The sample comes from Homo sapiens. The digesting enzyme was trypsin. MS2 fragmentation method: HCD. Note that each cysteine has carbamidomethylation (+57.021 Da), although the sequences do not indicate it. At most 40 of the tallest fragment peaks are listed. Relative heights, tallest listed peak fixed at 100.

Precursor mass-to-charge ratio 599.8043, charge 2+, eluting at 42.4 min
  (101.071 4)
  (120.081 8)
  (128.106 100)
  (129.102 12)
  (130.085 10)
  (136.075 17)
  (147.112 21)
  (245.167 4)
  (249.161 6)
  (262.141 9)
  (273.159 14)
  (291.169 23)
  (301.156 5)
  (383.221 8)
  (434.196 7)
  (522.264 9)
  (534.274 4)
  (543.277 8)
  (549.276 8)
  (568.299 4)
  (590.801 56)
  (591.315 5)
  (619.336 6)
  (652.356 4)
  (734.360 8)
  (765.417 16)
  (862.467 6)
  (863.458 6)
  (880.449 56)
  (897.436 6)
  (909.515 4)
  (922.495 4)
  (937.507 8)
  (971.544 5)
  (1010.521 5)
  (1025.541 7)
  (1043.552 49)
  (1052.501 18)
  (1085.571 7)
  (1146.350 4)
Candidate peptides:
- [Acetyl]-LYDLRSFDK - 0.98
Modifications: acetylation on the N-terminus | Chemical formula: C55H83N13O17 | Calculated monoisotopic mass: 1197.6030 Da | Intensity explained: 67% | Backbone bonds with an ion: 5 of 8 | Protein match: WD repeat-containing protein 82 (WDR82, Q6UXN9) | Location: 173-181 | Species: Homo sapiens | Precursor neutral mass: 1197.594 Da | Stretches of unproven order: L4-F7
Ion assignments: 120.081 [imm(F)], 128.106 [a1], 129.102 [y1-H2O], 130.085 [y1-NH3], 136.075 [imm(Y)], 147.112 [y1], 262.141 [y2], 291.169 [a2], 301.156 [b2-H2O], 383.221 [y6²⁺], 434.196 [b3], 522.264 [y8²⁺], 590.801 [parent-H2O²⁺], 765.417 [y6], 880.449 [y7], 1052.501 [b8]